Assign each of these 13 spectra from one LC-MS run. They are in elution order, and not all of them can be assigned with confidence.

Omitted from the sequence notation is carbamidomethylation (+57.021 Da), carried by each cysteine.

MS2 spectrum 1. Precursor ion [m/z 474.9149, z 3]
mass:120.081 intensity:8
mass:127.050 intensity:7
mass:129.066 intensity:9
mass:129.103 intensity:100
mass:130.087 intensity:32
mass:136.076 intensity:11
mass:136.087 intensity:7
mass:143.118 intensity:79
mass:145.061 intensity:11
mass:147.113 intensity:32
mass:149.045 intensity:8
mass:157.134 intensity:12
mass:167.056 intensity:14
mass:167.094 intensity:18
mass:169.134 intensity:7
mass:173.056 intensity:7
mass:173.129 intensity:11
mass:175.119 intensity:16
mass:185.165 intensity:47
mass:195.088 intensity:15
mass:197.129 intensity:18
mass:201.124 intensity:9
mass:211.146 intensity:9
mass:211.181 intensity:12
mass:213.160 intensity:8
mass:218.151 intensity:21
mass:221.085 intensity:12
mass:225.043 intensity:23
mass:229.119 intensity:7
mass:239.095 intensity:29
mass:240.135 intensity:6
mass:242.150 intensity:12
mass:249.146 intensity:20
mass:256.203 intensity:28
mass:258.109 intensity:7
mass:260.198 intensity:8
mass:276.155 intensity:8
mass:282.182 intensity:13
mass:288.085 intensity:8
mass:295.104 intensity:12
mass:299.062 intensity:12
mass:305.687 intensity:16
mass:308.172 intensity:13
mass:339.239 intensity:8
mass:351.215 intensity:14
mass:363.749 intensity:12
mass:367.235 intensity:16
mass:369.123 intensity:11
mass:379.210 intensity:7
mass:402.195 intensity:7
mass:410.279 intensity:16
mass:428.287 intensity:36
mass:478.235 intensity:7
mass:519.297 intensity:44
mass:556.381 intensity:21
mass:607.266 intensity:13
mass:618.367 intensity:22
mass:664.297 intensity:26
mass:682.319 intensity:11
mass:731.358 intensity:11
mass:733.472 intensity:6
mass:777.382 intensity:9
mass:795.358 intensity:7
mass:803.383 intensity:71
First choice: GAIALGHPVGCSGAR - weak, 50% or other - weak, 50%
Assigned peaks:
129.066  b2
175.119  y1
242.150  b3
402.195  y8 2+
607.266  y6
803.383  y8

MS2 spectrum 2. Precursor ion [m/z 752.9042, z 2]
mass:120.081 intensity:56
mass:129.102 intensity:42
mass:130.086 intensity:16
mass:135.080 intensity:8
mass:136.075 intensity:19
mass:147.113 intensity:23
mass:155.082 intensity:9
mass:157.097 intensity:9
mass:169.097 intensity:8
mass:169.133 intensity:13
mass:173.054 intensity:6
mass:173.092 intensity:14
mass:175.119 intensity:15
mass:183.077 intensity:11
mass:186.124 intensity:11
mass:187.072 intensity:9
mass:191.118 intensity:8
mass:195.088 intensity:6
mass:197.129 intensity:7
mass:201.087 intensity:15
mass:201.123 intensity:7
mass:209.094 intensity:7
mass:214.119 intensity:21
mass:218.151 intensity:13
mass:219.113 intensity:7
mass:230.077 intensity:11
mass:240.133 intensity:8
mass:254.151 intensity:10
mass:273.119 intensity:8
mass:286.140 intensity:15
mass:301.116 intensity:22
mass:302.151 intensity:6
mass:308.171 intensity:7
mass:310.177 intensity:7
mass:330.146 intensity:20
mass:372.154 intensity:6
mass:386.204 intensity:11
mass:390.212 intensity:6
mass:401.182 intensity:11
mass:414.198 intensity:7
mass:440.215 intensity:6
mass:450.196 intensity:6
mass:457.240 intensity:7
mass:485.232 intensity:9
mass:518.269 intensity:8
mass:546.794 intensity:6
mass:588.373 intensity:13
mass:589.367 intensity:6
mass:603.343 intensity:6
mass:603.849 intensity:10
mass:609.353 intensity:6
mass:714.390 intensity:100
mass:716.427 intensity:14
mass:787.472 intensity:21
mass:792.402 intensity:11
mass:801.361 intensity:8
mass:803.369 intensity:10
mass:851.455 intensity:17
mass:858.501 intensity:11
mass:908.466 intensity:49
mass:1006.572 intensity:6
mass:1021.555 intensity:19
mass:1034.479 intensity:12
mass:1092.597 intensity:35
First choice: NGGAIALGHPVGASGAR - very strong, 99%
Error: +2.1 ppm | Backbone bonds with an ion: 9 of 16 | Specificity: one end was not made by the enzyme
Assigned peaks:
175.119  y1
254.151  int. PVG
273.119  int. GASG
308.171  int. LGH
390.212  y4
518.269  y6
546.794  y12 2+
603.343  y13 2+
714.390  y8
851.455  y9
908.466  y10
1021.555  y11
1092.597  y12

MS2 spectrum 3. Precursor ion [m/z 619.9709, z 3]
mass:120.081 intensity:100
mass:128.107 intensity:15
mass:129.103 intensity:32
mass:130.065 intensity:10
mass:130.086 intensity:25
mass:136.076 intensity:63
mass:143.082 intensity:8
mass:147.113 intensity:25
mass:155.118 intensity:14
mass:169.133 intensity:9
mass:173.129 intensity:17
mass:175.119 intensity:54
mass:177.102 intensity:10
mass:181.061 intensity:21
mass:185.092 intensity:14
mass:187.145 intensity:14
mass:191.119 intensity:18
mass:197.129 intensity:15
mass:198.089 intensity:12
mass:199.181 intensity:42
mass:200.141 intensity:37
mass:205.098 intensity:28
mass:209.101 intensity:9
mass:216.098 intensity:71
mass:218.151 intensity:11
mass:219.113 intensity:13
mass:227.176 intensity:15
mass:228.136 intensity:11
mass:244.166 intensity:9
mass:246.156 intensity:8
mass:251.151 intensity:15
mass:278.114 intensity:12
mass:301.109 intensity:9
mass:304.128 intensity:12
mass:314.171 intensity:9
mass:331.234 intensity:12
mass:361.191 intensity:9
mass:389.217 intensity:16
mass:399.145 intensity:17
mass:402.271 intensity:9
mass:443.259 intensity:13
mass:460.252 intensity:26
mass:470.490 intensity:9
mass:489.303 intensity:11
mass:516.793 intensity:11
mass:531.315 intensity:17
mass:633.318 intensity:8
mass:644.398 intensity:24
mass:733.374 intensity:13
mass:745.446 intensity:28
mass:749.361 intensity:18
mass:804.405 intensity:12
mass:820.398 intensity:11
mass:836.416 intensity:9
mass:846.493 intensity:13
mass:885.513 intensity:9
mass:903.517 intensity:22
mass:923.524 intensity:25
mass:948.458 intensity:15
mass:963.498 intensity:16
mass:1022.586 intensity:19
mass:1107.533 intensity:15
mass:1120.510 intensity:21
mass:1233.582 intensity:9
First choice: IITCHLGN(deam)GASICAVDR - moderate, 80% or other - very weak, 20%
Assigned peaks:
175.119  y1
199.181  a2
227.176  b2
389.217  y3
460.252  y4
733.374  y6
820.398  y7
948.458  y9
1107.533  b11-H2O
1120.510  y11
1233.582  y12

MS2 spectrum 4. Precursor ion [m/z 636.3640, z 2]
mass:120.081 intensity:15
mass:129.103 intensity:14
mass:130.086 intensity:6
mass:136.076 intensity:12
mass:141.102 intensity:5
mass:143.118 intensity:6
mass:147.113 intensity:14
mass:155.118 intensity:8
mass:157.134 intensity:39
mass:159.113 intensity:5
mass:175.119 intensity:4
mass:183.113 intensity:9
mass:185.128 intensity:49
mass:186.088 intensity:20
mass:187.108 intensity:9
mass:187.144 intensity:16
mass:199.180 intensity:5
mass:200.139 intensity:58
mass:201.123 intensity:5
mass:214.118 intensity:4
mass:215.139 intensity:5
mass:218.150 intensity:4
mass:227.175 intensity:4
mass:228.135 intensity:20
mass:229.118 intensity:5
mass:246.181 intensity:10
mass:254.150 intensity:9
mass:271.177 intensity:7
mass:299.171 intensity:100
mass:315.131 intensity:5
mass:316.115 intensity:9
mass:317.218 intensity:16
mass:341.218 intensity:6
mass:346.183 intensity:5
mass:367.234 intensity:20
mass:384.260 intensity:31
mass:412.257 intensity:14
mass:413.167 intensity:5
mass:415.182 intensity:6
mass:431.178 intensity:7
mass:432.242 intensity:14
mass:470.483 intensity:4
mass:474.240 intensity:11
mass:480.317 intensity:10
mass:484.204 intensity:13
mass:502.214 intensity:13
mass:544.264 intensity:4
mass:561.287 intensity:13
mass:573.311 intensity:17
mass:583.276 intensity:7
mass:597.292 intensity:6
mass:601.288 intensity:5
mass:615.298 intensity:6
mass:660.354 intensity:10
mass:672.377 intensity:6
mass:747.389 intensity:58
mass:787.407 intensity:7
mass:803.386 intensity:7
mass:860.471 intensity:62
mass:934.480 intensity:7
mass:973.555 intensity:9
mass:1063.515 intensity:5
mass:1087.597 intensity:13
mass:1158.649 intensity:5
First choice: LANIISVEDAVK - moderate, 75% or other - very weak, 25%
Assigned peaks:
129.103  y1-H2O
130.086  y1-NH3
147.113  y1
157.134  a2
159.113  int. SV-CO
183.113  int. IS-H2O
185.128  b2
186.088  int. AN
187.108  int. SV
199.180  int. II-CO
200.139  int. NI-CO
201.123  int. IS
227.175  int. II
228.135  int. NI
229.118  int. VE
246.181  y2
271.177  a3
299.171  b3
316.115  int. EDA
317.218  y3
341.218  int. NII
384.260  a4
412.257  b4
415.182  int. VEDA
431.178  int. SVED
432.242  y4
544.264  y5-NH3
561.287  y5
660.354  y6
747.389  y7
860.471  y8
973.555  y9
1087.597  y10

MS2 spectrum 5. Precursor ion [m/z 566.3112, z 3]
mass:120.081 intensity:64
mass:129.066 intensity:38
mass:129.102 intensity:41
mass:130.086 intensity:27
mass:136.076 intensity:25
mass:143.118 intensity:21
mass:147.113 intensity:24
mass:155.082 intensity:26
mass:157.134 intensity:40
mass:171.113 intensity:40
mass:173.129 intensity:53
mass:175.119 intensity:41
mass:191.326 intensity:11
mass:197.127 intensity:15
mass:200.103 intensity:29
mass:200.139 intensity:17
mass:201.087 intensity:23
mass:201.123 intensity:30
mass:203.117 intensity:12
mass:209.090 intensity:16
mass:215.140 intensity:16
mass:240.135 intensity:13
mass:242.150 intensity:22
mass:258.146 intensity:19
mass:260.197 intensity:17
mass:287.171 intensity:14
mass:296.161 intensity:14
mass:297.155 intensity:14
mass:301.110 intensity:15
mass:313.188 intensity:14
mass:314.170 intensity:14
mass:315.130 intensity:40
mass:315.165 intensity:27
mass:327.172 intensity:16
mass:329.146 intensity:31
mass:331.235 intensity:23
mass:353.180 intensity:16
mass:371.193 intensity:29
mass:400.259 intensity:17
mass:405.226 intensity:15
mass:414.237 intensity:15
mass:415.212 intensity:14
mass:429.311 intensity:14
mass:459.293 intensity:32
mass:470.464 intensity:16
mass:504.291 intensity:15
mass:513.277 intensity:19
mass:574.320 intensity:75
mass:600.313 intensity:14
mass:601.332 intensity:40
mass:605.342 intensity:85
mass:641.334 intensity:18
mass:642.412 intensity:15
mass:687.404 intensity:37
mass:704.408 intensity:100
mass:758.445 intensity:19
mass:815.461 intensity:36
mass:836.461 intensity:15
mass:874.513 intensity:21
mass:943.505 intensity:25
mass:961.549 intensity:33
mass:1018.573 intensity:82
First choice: GAAEIQAIGAGALN(deam)QAIK - very strong, 98%
Error: -2.2 ppm | Backbone bonds with an ion: 11 of 17
Assigned peaks:
129.066  b2
129.102  y1-H2O
130.086  y1-NH3
147.113  y1
200.103  b3
242.150  int. AIG
260.197  y2
296.161  int. AEI-H2O
313.188  int. IQA
314.170  int. AEI
315.130  int. N(deam)QA
329.146  b4
331.235  y3
353.180  int. EIQ-H2O
371.193  int. EIQ
459.293  y4
574.320  y5
687.404  y6
758.445  y7
815.461  y8

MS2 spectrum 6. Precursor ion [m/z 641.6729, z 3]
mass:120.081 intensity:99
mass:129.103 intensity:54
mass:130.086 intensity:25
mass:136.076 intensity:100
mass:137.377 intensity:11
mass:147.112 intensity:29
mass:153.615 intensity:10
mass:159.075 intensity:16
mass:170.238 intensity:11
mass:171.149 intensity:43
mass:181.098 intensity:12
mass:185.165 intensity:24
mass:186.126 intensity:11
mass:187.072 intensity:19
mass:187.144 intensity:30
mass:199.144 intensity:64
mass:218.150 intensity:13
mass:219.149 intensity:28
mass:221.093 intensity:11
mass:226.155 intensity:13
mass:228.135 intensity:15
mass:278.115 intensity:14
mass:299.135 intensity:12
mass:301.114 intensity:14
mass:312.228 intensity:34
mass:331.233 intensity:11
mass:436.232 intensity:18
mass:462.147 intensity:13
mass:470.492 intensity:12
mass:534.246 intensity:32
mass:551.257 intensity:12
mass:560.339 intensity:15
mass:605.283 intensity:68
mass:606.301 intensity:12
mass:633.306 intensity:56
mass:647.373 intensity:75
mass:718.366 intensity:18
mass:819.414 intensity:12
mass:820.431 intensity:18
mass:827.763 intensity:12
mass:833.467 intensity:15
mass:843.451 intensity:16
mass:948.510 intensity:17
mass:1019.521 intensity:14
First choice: VVLVSGEGYADSVSASALAK - very strong, 99%
Error: -1.5 ppm | Backbone bonds with an ion: 8 of 19 | Specificity: one end was not made by the enzyme
Assigned peaks:
129.103  y1-H2O
130.086  y1-NH3
136.076  imm. Y
147.112  y1
171.149  a2
199.144  b2
218.150  y2
312.228  b3
331.233  y3
560.339  y6
647.373  y7
833.467  y9

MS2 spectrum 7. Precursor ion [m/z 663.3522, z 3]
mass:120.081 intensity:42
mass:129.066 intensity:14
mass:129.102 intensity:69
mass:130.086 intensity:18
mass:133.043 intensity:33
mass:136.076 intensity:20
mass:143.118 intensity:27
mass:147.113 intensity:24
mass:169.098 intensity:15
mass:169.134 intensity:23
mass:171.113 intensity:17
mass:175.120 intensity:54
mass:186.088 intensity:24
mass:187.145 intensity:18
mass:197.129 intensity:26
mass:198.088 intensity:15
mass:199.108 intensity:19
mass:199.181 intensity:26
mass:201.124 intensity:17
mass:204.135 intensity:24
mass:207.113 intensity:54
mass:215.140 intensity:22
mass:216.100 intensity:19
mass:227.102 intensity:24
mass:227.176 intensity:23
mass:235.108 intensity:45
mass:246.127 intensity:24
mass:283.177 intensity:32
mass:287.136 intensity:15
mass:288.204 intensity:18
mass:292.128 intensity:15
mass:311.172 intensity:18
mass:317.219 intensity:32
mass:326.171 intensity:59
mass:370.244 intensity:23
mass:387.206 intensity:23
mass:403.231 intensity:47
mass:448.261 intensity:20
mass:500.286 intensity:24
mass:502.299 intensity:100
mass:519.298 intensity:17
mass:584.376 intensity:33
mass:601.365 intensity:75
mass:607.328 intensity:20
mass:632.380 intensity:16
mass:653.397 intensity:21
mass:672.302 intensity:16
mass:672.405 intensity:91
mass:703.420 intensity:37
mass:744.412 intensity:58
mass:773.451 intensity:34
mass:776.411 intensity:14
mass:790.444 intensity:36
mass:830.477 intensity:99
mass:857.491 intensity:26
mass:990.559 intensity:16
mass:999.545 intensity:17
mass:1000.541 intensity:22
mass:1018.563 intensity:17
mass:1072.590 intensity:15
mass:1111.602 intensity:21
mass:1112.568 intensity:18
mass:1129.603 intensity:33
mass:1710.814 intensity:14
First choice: GGTIVEPTSGN(deam)TGIALAMIGK - moderate, 65% or GGTIVEPTSGNTGIALAMIGK via the M+1 peak - very weak, 25%
The 1 Da shift has two readings: isotope or deamidation.
Assigned peaks under the best match:
129.102  y1-H2O
130.086  y1-NH3
147.113  y1
198.088  b3-H2O
204.135  y2
216.100  b3
311.172  b4-H2O
317.219  y3
448.261  y4
519.298  y5
632.380  y6
703.420  y7
1072.590  y11-NH3
1129.603  y12-NH3

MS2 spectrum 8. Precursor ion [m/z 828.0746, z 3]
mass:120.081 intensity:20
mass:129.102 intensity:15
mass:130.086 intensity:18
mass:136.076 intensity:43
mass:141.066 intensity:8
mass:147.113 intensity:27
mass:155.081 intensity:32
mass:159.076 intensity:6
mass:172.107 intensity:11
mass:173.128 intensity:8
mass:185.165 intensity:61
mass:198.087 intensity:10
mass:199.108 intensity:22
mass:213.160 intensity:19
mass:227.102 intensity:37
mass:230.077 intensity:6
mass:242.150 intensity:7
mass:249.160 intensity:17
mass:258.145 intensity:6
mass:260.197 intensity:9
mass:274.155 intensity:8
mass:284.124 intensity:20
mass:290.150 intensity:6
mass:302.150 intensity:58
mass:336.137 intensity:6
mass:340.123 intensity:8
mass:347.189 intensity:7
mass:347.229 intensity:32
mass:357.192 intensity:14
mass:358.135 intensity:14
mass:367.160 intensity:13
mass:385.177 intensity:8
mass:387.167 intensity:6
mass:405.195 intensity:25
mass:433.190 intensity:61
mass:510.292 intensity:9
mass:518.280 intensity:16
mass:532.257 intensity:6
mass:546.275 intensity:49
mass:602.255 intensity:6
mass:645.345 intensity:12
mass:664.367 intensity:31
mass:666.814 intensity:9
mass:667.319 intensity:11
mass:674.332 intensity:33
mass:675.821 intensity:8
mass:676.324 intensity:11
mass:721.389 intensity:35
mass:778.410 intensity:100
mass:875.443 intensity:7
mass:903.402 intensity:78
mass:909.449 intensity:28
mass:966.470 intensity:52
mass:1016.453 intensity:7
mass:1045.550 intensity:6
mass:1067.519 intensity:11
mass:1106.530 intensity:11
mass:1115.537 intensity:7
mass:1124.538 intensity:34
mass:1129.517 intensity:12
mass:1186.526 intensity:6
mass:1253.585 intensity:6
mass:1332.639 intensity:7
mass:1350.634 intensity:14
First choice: VIPGFM(ox)IQGGDPEGTGMGGPGYSIK via the M+1 peak - strong, 85% or other - very weak, 15%
Backbone bonds with an ion: 14 of 24
Assigned peaks:
120.081  imm. F
129.102  y1-H2O
130.086  y1-NH3
136.076  imm. Y
141.066  int. GT-H2O
147.113  y1
155.081  int. PG
159.076  int. GT
185.165  a2
199.108  int. PE-CO
213.160  b2
227.102  int. PE
230.077  int. GGD
242.150  int. IQ
260.197  y2
284.124  int. PEG
302.150  int. PGF
347.229  y3
358.135  int. QGGD
510.292  y4
664.367  y6
666.814  y14-H2O 2+
667.319  y14-H2O 2+ iso1
675.821  y14 2+
676.324  y14 2+ iso1
721.389  y7
778.410  y8
909.449  y9
966.470  y10
1067.519  y11
1106.530  y12-H2O
1124.538  y12
1253.585  y13
1350.634  y14

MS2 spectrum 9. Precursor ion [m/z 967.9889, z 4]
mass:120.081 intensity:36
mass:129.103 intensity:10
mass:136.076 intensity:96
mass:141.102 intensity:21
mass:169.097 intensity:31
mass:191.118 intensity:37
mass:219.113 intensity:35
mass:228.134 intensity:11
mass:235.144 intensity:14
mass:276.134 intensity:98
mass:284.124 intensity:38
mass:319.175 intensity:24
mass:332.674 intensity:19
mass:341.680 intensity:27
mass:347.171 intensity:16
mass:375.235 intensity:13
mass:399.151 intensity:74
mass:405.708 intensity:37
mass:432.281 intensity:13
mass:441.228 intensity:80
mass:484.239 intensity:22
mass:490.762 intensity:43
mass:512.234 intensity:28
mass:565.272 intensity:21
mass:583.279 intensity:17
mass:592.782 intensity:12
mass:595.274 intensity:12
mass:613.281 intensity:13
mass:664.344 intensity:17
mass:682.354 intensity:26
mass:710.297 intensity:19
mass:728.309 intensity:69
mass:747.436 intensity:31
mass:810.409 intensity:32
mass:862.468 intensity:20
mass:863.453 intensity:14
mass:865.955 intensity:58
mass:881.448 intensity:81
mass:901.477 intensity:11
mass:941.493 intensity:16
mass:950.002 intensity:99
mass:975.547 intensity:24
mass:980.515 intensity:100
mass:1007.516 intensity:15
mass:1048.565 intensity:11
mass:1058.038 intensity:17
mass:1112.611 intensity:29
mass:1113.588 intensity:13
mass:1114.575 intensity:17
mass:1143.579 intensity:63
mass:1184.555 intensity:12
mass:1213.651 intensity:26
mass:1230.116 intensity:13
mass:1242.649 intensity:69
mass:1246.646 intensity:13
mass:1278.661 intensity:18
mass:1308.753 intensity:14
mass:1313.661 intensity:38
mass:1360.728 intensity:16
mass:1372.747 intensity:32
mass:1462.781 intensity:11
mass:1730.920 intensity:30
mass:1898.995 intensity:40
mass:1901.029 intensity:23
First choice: HGSITSVQAVYVPADDLTDPAPATTFTHLDATTVLSR via the M+1 peak - very strong, 99%
Backbone bonds with an ion: 20 of 36
Assigned peaks:
120.081  imm. F
136.076  imm. Y
141.102  int. PA-CO
169.097  int. PA
228.134  int. VQ
284.124  int. PAD
332.674  b7-H2O 2+
341.680  b7 2+
375.235  y3
399.151  int. PADD
405.708  b8 2+
441.228  b9 2+
490.762  b10 2+
512.234  int. PADDL
565.272  b6-H2O
583.279  b6
613.281  int. PADDLT
664.344  b7-H2O
682.354  b7
747.436  y7
810.409  b8
862.468  y8
865.955  y16 2+
881.448  b9
901.477  y17 2+
941.493  y18-NH3 2+
950.002  y18 2+
975.547  y9
980.515  b10
1007.516  y19 2+
1058.038  y20 2+
1112.611  y10
1114.575  y21 2+
1143.579  b11
1213.651  y11
1242.649  b12
1313.661  y25 2+
1360.728  y12
1730.920  y16
1898.995  y18

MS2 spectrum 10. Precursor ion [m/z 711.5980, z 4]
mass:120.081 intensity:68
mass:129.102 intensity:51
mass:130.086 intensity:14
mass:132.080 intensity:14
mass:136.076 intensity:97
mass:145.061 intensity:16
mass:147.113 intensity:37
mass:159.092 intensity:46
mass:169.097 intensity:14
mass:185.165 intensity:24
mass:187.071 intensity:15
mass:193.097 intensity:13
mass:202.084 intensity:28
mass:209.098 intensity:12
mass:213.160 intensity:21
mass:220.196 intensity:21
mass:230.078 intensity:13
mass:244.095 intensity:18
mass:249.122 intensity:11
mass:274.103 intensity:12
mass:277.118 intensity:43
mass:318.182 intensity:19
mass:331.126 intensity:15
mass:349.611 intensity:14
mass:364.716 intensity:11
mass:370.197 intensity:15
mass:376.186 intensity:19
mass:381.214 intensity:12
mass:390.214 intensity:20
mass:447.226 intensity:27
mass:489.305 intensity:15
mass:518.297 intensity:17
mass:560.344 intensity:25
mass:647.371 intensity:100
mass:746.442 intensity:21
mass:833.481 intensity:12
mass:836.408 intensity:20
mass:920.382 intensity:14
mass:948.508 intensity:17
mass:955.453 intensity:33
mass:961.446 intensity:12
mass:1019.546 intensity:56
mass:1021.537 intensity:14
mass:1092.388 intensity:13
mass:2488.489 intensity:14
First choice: SNWTTTDNVVLVSGEGYADSVSASALAK via the M+1 peak - strong, 90%
Backbone bonds with an ion: 10 of 27
Assigned peaks:
129.102  y1-H2O
130.086  y1-NH3
136.076  imm. Y
145.061  int. SG
147.113  y1
159.092  imm. W
185.165  int. VL-CO
187.071  int. GE
202.084  b2
213.160  int. VL
230.078  int. DN
244.095  int. GEG
274.103  int. SGE
331.126  int. TDN
364.716  y8-H2O 2+
489.305  y5
560.344  y6
647.371  y7
746.442  y8
833.481  y9
920.382  b8
948.508  y10
1019.546  y11

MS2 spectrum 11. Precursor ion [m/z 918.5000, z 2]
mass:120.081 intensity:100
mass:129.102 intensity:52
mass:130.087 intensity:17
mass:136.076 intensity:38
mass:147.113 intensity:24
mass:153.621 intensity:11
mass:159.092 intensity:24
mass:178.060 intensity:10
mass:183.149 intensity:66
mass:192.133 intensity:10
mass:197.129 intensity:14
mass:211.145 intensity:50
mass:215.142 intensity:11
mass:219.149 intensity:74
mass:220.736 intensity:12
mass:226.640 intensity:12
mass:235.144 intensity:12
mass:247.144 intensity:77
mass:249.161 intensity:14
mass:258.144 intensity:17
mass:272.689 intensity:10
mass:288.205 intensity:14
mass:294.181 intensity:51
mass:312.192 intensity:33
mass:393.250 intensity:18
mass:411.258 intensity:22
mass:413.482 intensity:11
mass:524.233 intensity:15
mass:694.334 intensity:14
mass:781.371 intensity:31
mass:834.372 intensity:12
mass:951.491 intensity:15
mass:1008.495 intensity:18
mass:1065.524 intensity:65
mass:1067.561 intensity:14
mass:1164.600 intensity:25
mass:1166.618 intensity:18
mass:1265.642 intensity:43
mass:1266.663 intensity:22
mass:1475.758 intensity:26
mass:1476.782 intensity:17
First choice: VFIPLTVGGGISGIDDFK via the M+1 peak - very strong, 99%
Backbone bonds with an ion: 12 of 17
Assigned peaks:
120.081  imm. F
129.102  y1-H2O
130.087  y1-NH3
147.113  y1
183.149  int. IP-CO
211.145  int. IP
219.149  a2
247.144  b2
258.144  int. TVG
294.181  y2
312.192  int. PLT
411.258  int. PLTV
524.233  y4
694.334  y6
781.371  y7
951.491  y9
1008.495  y10
1065.524  y11
1164.600  y12
1265.642  y13
1475.758  y15

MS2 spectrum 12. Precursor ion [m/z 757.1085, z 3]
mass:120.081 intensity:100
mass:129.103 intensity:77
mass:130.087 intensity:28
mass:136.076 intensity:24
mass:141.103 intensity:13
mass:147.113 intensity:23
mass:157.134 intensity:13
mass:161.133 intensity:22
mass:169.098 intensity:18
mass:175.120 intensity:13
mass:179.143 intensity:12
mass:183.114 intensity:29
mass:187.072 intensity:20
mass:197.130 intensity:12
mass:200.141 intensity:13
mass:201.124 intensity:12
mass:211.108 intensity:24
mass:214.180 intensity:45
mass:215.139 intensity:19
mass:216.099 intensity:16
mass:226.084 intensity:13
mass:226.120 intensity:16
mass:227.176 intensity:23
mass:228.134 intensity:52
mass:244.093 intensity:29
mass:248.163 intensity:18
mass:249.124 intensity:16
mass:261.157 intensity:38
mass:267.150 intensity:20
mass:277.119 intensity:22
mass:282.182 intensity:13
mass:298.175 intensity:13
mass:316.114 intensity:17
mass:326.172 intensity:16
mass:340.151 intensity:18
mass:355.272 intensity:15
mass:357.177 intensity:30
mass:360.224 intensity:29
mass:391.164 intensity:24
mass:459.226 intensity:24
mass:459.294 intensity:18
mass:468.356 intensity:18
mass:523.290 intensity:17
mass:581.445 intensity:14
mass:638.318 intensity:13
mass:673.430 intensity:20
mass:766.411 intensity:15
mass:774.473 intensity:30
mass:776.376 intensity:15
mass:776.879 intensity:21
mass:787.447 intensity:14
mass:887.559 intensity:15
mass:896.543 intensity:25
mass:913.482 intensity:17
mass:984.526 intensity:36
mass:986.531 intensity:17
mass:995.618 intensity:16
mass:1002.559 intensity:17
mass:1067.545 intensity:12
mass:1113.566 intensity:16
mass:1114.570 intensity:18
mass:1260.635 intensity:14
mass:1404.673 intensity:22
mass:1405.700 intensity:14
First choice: KLLIIAEDVEGEALTTLVVNK via the M+1 peak - very strong, 99%
Backbone bonds with an ion: 12 of 20
Assigned peaks:
129.103  y1-H2O
130.087  y1-NH3
147.113  y1
261.157  y2
316.114  int. AED
355.272  b3
360.224  y3
459.294  y4
468.356  b4
581.445  b5
673.430  y6
774.473  y7
887.559  y8
896.543  b8
995.618  b9

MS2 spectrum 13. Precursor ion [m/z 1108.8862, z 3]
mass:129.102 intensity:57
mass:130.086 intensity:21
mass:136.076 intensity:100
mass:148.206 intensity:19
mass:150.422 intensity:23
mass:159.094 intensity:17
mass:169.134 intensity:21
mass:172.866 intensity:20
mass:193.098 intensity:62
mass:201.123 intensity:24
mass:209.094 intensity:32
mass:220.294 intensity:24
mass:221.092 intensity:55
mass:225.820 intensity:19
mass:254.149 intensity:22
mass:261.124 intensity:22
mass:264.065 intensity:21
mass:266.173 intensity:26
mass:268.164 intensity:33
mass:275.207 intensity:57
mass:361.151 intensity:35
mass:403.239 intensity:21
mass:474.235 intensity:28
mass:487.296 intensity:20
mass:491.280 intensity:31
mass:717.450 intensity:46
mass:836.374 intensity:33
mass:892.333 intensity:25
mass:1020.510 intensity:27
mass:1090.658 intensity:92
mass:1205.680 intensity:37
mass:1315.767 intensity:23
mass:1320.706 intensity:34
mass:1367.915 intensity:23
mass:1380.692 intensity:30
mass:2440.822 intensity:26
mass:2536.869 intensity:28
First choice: GYLSAYMVTDTEKMEAVLDDPYILITDKK via the M+2 peak - strong, 90%
Backbone bonds with an ion: 7 of 28
Assigned peaks:
129.102  y1-H2O
130.086  y1-NH3
136.076  imm. Y
193.098  a2
201.123  int. LS
221.092  b2
261.124  int. PY
275.207  y2
474.235  b5-H2O
491.280  y4
717.450  y6
1090.658  y9
1205.680  y10
1320.706  y11

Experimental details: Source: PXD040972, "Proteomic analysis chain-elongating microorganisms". Proteolysis was carried out with trypsin. Fragmentation was carried out by HCD, with Q Exactive as the instrument.